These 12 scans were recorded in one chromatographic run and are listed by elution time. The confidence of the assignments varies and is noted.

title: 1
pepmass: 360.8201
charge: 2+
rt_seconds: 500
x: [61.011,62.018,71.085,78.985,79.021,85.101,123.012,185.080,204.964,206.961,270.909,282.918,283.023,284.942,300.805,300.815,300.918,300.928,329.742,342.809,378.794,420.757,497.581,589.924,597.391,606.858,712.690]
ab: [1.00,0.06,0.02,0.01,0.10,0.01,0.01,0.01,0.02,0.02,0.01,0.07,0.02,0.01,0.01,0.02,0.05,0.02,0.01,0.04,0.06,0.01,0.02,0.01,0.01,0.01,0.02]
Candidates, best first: unidentified

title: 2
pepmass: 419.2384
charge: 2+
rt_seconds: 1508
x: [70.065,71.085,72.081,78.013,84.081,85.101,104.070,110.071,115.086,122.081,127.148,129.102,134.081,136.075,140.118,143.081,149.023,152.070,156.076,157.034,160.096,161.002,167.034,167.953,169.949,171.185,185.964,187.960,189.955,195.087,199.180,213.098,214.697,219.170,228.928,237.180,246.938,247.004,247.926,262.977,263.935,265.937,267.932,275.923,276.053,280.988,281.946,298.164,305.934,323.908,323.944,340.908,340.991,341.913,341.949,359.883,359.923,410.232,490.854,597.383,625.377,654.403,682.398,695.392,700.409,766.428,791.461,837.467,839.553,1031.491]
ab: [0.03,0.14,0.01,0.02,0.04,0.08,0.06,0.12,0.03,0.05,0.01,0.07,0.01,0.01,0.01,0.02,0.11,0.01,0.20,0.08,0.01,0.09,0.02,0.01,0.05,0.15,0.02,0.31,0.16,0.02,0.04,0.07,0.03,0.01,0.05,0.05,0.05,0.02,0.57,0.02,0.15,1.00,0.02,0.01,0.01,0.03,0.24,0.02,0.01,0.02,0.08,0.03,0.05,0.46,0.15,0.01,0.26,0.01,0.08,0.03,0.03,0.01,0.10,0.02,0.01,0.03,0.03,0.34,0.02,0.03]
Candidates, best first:
* AAARVGVGH (confidence 0.90)
Theoretical neutral mass: 836.4617 Da
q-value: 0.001
Fragment ions:
V immonium 72.081
H immonium 110.071
a2+ 115.086
b2+ 143.081
y1+ 156.076
y2-H2O+ 195.087
y2+ 213.098
precursor-H2O++ 410.232
a7+ 597.383
b7+ 625.377
a8+ 654.403
b8+ 682.398
y7+ 695.392
y8+ 766.428
precursor+ 837.467

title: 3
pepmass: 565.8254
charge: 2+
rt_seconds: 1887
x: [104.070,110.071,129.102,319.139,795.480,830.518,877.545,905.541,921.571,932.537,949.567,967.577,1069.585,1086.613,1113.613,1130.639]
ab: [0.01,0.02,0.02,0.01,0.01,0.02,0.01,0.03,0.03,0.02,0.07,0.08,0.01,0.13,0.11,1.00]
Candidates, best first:
* TARRLLTHY (confidence 0.90)
Theoretical neutral mass: 1129.6356 Da
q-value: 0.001
Fragment ions:
H immonium 110.071
y2+ 319.139
b7-NH3+ 795.480
a8+ 921.571
b8-NH3+ 932.537
b8+ 949.567
precursor+ 1130.639

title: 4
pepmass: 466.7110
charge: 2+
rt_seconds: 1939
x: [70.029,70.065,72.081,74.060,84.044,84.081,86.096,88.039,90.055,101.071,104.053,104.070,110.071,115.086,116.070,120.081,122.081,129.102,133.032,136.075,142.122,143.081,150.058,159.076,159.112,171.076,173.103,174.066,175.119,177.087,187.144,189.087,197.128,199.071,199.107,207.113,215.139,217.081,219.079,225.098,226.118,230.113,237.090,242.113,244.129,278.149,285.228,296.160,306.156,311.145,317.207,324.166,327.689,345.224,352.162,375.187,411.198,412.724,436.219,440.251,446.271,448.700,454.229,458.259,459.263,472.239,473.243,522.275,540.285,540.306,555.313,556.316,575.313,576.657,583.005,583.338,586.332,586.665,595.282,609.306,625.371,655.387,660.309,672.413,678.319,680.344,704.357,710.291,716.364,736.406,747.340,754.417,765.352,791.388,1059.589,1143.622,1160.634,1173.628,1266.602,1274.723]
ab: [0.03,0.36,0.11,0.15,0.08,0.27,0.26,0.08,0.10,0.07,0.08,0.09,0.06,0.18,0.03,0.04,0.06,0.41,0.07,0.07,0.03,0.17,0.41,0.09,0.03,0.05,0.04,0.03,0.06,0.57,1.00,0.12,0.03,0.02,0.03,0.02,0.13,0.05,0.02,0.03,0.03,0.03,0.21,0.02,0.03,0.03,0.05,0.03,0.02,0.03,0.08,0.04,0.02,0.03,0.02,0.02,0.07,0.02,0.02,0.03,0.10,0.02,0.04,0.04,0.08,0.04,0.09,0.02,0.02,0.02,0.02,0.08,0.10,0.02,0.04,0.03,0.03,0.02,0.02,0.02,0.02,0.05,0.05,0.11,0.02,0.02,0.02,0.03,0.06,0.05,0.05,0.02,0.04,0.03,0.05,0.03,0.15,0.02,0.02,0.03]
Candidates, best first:
* SVHSPSTSM (confidence 0.99)
Theoretical neutral mass: 931.4069 Da
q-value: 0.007
Fragment ions:
P immonium 70.065
V immonium 72.081
T immonium 74.060
M immonium 104.053
H immonium 110.071
y1+ 150.058
a2+ 159.112
y2-H2O+ 219.079
y2+ 237.090
b3-H2O+ 306.156
b3+ 324.166
b4+ 411.198
b6+ 595.282
b7-H2O+ 678.319
b8-H2O+ 765.352

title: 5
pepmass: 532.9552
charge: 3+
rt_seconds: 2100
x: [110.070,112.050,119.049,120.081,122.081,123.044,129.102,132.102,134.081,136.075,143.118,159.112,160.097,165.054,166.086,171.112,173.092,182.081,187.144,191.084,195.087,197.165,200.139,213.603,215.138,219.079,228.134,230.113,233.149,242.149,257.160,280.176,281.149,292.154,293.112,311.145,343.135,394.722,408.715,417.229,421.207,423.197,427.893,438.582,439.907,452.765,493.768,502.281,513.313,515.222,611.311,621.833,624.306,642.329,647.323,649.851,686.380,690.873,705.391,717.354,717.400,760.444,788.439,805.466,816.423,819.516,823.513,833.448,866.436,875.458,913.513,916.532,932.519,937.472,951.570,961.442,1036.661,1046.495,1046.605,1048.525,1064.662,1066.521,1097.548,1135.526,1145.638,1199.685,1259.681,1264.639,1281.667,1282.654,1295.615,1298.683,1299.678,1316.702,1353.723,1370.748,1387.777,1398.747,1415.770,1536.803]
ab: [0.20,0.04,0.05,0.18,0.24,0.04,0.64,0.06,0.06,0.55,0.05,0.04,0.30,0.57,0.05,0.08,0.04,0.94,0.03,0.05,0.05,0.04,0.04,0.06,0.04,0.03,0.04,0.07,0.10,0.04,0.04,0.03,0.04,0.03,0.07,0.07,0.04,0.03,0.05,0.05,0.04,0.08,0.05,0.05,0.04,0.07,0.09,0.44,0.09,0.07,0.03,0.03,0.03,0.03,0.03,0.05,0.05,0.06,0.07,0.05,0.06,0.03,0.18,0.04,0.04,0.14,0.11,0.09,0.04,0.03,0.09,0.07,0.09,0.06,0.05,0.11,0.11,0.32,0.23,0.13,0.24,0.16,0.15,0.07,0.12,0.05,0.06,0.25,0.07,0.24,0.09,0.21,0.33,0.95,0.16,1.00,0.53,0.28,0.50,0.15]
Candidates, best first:
* LKRDFGAKTQNGVY (confidence 0.99)
Theoretical neutral mass: 1595.8420 Da
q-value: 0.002
Fragment ions:
F immonium 120.081
Y immonium 136.075
y1+ 182.081
b4++ 257.160
y2+ 281.149
b7++ 394.722
b4+ 513.313
b11-NH3++ 621.833
b12-H2O++ 649.851
b6+ 717.400
a7+ 760.444
b7+ 788.439
b8+ 916.532
y9+ 937.472
y10-H2O+ 1066.521
b10+ 1145.638
b11+ 1259.681
b12-H2O+ 1298.683
b12-NH3+ 1299.678
b12+ 1316.702
a13+ 1387.777
b13-NH3+ 1398.747
b13+ 1415.770

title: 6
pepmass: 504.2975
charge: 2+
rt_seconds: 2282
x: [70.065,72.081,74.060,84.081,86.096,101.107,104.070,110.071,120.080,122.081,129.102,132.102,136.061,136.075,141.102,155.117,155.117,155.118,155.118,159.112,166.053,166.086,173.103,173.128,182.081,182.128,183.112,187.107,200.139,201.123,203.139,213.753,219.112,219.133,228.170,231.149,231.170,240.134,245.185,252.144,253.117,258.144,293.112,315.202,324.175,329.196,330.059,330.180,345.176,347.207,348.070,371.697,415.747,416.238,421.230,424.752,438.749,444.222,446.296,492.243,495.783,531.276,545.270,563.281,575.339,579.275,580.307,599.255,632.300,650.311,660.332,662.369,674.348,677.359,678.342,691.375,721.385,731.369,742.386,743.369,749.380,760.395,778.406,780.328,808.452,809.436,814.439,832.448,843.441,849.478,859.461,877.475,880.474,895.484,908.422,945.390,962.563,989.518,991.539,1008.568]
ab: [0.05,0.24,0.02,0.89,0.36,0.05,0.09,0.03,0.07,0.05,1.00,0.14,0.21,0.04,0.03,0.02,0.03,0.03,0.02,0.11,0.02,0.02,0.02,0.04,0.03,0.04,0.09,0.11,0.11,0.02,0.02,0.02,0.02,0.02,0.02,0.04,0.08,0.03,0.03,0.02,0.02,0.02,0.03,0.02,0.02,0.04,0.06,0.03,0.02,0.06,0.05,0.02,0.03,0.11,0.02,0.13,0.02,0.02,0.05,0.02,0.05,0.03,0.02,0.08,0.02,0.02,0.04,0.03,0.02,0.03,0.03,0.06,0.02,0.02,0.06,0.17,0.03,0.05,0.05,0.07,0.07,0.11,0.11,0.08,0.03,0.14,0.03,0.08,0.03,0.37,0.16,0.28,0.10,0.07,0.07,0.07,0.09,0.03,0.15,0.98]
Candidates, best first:
* KAFNKSSIL (confidence 0.90)
Theoretical neutral mass: 1006.5811 Da
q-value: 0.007
Fragment ions:
K-NH3 immonium 84.081
L/I immonium 86.096
a1+ 101.107
F immonium 120.080
y1+ 132.102
b2-H2O+ 182.128
b2-NH3+ 183.112
b2+ 200.139
y2+ 245.185
b3-H2O+ 329.196
b3-NH3+ 330.180
b3+ 347.207
b8++ 438.749
b4-NH3+ 444.222
precursor-NH3++ 495.783
y7+ 808.452
b8-NH3+ 859.461

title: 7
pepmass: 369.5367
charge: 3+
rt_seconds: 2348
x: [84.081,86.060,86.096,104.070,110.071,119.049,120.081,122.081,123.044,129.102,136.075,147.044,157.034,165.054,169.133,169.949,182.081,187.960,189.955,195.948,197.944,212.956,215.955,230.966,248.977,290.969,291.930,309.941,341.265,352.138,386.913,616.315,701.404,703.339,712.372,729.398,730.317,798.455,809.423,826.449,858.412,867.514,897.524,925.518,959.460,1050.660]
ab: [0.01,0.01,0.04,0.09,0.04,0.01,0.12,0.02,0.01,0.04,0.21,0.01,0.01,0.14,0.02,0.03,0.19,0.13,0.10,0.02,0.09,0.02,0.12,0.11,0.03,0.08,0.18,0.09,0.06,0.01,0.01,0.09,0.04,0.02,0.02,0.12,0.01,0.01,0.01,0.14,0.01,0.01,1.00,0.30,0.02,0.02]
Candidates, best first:
* STRDRIPVY (confidence 0.98)
Theoretical neutral mass: 1105.5880 Da
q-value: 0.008
Fragment ions:
L/I immonium 86.096
Y immonium 136.075
y1+ 182.081
b5+ 616.315
a6+ 701.404
b6-NH3+ 712.372
b6+ 729.398
a7+ 798.455
b7-NH3+ 809.423
b7+ 826.449
a8+ 897.524
b8+ 925.518

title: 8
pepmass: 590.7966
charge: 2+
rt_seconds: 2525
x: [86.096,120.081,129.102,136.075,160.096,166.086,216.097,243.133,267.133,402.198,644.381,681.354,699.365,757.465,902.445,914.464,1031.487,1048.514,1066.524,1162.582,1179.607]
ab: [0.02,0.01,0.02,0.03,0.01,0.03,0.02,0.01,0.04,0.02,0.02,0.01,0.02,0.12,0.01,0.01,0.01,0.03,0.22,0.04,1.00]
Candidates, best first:
* ASKDPTVSQTF (confidence 0.90)
Theoretical neutral mass: 1179.5772 Da
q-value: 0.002
Fragment ions:
F immonium 120.081
y1+ 166.086
y2+ 267.133
b4+ 402.198
b7-H2O+ 681.354
b7+ 699.365
b9+ 914.464

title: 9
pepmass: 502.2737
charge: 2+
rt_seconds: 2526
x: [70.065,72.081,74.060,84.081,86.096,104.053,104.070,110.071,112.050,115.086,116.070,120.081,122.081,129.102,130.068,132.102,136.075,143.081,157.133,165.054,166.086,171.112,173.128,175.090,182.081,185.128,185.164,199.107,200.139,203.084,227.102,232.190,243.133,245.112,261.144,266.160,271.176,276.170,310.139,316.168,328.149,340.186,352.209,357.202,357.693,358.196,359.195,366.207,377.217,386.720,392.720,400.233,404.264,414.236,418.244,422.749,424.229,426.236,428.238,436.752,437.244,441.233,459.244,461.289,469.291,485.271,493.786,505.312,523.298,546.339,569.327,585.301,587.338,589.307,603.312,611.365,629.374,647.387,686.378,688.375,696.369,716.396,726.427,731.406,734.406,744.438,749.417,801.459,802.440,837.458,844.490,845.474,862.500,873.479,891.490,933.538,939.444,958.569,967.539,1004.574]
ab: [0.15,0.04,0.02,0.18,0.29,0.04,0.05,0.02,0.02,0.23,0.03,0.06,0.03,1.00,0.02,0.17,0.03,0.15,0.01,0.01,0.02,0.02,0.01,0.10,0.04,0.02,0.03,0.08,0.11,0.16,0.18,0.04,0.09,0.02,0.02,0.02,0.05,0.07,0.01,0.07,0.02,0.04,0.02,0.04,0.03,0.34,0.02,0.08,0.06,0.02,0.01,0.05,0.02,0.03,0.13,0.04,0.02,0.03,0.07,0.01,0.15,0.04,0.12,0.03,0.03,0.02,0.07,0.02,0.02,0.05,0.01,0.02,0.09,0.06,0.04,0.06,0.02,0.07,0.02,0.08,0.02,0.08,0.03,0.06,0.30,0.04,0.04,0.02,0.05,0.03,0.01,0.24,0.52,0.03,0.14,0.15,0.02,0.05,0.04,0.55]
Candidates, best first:
* MAIVGTHKF (confidence 0.90)
Theoretical neutral mass: 1002.5321 Da
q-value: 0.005
Fragment ions:
V immonium 72.081
T immonium 74.060
K-NH3 immonium 84.081
L/I immonium 86.096
M immonium 104.053
H immonium 110.071
F immonium 120.081
y1+ 166.086
a2+ 175.090
b2+ 203.084
y2-H2O+ 276.170
b3+ 316.168
y7-NH3++ 392.720
y8-NH3++ 428.238
y8++ 436.752
y5+ 589.307
y6+ 688.375
y7+ 801.459

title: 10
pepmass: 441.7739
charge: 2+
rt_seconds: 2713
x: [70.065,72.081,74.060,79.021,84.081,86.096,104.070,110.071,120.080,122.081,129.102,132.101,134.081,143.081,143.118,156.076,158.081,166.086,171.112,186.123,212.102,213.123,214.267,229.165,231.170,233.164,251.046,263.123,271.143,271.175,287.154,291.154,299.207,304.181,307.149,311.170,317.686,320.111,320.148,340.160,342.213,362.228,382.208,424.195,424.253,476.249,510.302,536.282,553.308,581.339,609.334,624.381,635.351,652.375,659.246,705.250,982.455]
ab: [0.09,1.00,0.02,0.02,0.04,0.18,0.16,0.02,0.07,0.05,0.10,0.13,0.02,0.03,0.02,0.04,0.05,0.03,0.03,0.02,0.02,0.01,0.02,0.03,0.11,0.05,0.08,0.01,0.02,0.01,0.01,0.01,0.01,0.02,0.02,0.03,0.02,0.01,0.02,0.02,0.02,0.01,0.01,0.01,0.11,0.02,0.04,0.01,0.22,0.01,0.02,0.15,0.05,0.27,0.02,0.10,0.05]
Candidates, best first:
* AAKAPNVVL (confidence 0.95)
Theoretical neutral mass: 881.5335 Da
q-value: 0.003
Fragment ions:
P immonium 70.065
V immonium 72.081
K-NH3 immonium 84.081
L/I immonium 86.096
y1+ 132.101
b2+ 143.081
int. PN 212.102
y2+ 231.170
b3+ 271.175
int. PNV 311.170
b7-H2O++ 317.686
b4+ 342.213
int. APNV 382.208
b6-NH3+ 536.282
b6+ 553.308
a7+ 624.381
b7-NH3+ 635.351
b7+ 652.375

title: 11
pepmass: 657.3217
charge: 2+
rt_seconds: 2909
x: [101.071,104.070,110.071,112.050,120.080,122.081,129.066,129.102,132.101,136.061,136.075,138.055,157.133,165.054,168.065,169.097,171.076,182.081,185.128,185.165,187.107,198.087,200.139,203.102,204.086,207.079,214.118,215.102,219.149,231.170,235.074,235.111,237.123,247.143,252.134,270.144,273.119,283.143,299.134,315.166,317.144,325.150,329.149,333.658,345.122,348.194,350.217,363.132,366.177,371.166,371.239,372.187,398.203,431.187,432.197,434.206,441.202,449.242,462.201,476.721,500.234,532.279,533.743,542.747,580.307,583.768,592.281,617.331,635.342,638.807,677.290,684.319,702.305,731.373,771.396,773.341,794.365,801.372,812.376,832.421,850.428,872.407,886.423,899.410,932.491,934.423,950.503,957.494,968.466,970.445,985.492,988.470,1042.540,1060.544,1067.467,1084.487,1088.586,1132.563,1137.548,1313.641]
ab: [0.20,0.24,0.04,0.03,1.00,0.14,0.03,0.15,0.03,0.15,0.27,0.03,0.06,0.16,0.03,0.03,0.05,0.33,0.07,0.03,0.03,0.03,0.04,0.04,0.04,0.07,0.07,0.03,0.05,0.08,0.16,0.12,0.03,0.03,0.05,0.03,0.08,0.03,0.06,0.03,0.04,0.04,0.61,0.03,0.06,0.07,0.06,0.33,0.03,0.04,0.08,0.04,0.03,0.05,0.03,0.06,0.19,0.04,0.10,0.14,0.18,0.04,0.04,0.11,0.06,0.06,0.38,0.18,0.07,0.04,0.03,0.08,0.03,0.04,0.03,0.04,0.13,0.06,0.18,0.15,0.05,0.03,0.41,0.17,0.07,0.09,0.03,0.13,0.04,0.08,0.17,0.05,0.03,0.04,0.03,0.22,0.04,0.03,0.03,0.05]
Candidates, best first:
* IAKNSQEDVFY (confidence 0.98)
Theoretical neutral mass: 1312.6299 Da
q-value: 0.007
Fragment ions:
Q immonium 101.071
F immonium 120.080
Y immonium 136.075
a2+ 157.133
y1+ 182.081
b2+ 185.128
y2+ 329.149
b7+ 771.396
b8+ 886.423
a9+ 957.494
b9-NH3+ 968.466
b9+ 985.492
b10+ 1132.563
precursor+ 1313.641

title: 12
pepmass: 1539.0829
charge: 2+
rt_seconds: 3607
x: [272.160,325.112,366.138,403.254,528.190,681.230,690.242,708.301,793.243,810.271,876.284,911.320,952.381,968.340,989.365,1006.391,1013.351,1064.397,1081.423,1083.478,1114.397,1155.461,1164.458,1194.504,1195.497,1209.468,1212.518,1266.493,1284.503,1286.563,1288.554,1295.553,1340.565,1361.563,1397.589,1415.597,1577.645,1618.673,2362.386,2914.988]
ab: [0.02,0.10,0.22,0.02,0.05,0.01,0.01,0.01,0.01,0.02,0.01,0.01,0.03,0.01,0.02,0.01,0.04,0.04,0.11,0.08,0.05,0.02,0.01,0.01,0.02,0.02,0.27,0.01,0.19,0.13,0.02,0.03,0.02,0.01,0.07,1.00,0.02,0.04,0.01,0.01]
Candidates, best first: no confident match

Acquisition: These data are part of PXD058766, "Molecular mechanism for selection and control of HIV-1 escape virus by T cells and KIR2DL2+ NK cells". Species in the dataset: Homo sapiens and Human immunodeficiency virus 1. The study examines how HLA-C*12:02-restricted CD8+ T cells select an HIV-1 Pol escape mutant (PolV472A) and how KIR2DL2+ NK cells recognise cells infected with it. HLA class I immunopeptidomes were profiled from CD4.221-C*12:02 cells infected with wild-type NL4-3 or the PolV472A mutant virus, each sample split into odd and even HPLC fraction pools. Sample details: strain: CD4.221-C*12:02; material: B lymphoblastoid cells; treatment: HIV-1 NL4-3 infection; genotype: virus wild type; time: 3 days post infection; extract: HLA class I peptides (W6/32 immunoprecipitation); fraction: even fraction pool. Take into account that no protease digestion was applied to these peptides. The experiment used Q Exactive HF as its mass spectrometer.